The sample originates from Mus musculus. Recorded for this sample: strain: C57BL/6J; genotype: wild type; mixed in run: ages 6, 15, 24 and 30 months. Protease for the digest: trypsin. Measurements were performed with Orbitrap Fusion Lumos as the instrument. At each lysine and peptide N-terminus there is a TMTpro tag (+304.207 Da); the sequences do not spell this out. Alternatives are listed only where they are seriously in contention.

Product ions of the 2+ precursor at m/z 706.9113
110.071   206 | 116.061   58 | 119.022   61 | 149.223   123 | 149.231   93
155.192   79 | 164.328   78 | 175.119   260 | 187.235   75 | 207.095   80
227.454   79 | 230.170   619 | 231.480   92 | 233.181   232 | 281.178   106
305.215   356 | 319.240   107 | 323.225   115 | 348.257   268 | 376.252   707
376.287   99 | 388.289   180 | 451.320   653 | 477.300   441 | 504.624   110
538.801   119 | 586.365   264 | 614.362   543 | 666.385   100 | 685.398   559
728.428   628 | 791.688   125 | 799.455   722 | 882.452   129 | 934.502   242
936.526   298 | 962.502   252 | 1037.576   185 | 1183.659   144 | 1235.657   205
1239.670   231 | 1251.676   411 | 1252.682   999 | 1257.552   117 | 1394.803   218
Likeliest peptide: ATHANYK
Confidence: 98%
Modifications: only the fixed ones
Mass error: +0.8 ppm
Share of listed intensity explained: 46%
Backbone bonds with an ion: 5 of 6
From protein: Huntingtin (Htt, P42859)
Stretches of unproven order: N5-Y6
Fragment annotation: 110.071 = imm. H, 305.215 = cleaved tag, 348.257 = a(1), 376.252 = b(1), 451.320 = y(1), 477.300 = b(2), 586.365 = a(3), 614.362 = b(3), 685.398 = b(4), 728.428 = y(3), 936.526 = y(5), 962.502 = b(6), 1037.576 = y(6)